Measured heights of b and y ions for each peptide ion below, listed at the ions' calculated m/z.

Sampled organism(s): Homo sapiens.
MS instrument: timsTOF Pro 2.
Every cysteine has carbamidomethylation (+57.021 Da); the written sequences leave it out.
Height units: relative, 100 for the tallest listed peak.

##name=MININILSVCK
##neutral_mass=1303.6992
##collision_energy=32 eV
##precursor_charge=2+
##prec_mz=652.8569
|m/z|norm. int.|Annotation|
|---:|---:|---:|
|307.143|76|y2|
|359.175|63|b3|
|472.259|75|b4|
|493.244|72|y4|
|586.302|47|b5|
|606.328|36|y5|
|719.412|100|y6|
|812.470|84|b7|
|833.455|91|y7|
|946.539|49|y8|
|1060.582|16|y9|
|1158.601|37|b10|
|1173.666|40|y10|

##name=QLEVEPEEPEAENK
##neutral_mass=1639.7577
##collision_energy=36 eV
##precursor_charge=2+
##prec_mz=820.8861
|m/z|norm. int.|Annotation|
|---:|---:|---:|
|371.193|70|b3|
|390.198|64|y3|
|470.261|60|b4|
|590.278|97|y5|
|599.304|60|b5|
|687.331|76|y6|
|696.356|68|b6|
|816.373|55|y7|
|825.399|8|b7|
|945.416|60|y8|
|954.441|100|b8|
|1042.469|65|y9|
|1171.511|57|y10|
|1270.580|35|y11|
|1399.622|8|y12|
|1512.706|19|y13|

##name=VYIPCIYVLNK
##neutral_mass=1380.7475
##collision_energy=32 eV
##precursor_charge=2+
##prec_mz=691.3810
|m/z|norm. int.|Annotation|
|---:|---:|---:|
|263.139|99|b2|
|473.308|55|y4|
|633.307|68|b5|
|636.372|45|y5|
|746.391|94|b6|
|749.456|74|y6|
|909.486|100|y7|
|1006.539|89|y8|
|1008.522|47|b8|
|1119.623|51|y9|

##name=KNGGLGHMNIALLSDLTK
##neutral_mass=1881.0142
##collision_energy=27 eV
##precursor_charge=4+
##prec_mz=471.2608
|m/z|norm. int.|Annotation|
|---:|---:|---:|
|248.160|99|y2|
|455.222|67|b9++|
|476.271|72|y4|
|511.764|86|b10++|
|563.304|68|y5|
|676.388|100|y6|
|789.472|32|y7|
|795.393|33|b8|
|909.436|41|b9|

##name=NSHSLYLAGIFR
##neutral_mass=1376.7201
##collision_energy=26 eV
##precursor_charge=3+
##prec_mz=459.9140
|m/z|norm. int.|Annotation|
|---:|---:|---:|
|322.187|62|y2|
|426.173|58|b4|
|435.271|84|y3|
|492.293|80|y4|
|539.257|72|b5|
|563.330|100|y5|
|676.414|48|y6|
|702.321|65|b6|
|815.405|60|b7|

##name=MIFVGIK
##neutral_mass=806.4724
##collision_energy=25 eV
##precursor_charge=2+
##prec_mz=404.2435
|m/z|norm. int.|Annotation|
|---:|---:|---:|
|245.132|12|b2|
|260.197|9|y2|
|317.218|16|y3|
|392.200|7|b3|
|416.287|32|y4|
|563.355|100|y5|
|676.439|44|y6|